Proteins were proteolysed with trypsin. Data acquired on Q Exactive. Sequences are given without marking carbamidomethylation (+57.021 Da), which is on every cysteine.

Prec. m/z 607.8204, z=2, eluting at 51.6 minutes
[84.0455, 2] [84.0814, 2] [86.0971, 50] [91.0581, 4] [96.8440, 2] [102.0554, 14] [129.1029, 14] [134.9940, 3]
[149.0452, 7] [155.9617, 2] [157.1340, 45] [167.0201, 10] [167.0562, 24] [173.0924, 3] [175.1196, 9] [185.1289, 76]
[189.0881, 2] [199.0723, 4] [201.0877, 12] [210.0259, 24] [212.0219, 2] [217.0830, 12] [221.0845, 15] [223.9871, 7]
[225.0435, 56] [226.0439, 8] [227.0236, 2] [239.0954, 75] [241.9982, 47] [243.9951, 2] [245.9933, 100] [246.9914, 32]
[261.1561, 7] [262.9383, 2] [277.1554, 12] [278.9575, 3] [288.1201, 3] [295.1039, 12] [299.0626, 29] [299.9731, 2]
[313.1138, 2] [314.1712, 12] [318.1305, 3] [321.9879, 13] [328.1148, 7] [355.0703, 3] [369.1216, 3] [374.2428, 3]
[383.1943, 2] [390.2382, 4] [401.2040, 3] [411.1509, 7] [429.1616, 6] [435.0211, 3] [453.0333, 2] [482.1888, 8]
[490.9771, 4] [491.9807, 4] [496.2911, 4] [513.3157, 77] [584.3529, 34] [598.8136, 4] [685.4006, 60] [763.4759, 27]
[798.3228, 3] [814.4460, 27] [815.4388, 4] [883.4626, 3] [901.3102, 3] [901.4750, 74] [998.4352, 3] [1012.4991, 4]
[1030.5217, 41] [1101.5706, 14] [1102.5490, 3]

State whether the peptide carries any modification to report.
Nope.

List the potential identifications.
LAESETAPQLR (prob. 99%)

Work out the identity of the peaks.
513.3157: y4; 185.1289: b2; 901.4750: y8; 685.4006: y6; 86.0971: imm. L/I; 157.1340: a2; 1030.5217: y9; 584.3529: y5; 814.4460: y7; 102.0554: imm. E; 314.1712: b3; 217.0830: int. ES; 201.0877: int. AE; 175.1196: y1; 1012.4991: y9-H2O; 496.2911: y4-NH3; 199.0723: int. ES-H2O; 598.8136: parent-H2O 2+; 401.2040: b4; 288.1201: int. AES; 883.4626: y8-H2O; 173.0924: int. TA; 318.1305: int. SET; 383.1943: b4-H2O; 84.0455: imm. E-H2O; 189.0881: int. ES-CO

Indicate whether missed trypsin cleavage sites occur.
No.

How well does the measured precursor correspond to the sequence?
m/z calculated: 607.8224. Resulting error: -3.3 ppm.